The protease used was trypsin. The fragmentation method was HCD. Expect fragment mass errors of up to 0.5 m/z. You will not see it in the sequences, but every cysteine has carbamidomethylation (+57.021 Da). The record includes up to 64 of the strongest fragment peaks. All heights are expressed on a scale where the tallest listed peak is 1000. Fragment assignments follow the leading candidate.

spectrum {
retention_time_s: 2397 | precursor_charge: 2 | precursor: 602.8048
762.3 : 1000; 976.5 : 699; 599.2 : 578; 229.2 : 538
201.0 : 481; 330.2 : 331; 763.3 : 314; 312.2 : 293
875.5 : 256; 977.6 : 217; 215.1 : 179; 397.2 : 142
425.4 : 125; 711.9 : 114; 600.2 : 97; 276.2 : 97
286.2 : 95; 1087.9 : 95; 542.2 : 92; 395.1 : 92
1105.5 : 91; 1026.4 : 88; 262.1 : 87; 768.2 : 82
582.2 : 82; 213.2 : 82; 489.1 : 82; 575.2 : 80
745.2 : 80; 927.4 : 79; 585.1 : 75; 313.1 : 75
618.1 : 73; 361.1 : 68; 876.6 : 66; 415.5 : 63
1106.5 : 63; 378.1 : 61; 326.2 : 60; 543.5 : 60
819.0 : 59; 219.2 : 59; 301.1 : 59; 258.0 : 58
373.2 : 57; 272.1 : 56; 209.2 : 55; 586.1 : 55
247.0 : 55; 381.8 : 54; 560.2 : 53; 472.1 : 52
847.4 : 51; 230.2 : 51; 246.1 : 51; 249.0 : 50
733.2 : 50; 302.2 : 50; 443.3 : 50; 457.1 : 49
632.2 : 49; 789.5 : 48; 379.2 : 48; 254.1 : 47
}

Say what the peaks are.
762.3 is y6, 976.5 is y8, 599.2 is y5, 229.2 is b2, 201.0 is a2, 330.2 is b3, 763.3 is y6+i, 312.2 is b3-H2O, 875.5 is y7, 977.6 is y8+i, 425.4 is b4-H2O, 600.2 is y5+i, 542.2 is y4, 395.1 is y3, 1105.5 is y9, 582.2 is y5-NH3, 489.1 is y8(2+), 745.2 is y6-NH3, 876.6 is y7+i, 1106.5 is y9+i, 378.1 is y3-NH3, 381.8 is y6(2+), 443.3 is b4

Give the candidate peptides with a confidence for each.
VETIYGFGYR
Confidence: confident

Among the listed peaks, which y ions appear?
y3, y4, y5, y6, y7, y8 and y9.

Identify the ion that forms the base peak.
For m/z 762.3, the assignment is y6: the last 6 residues (YGFGYR), charge 1+.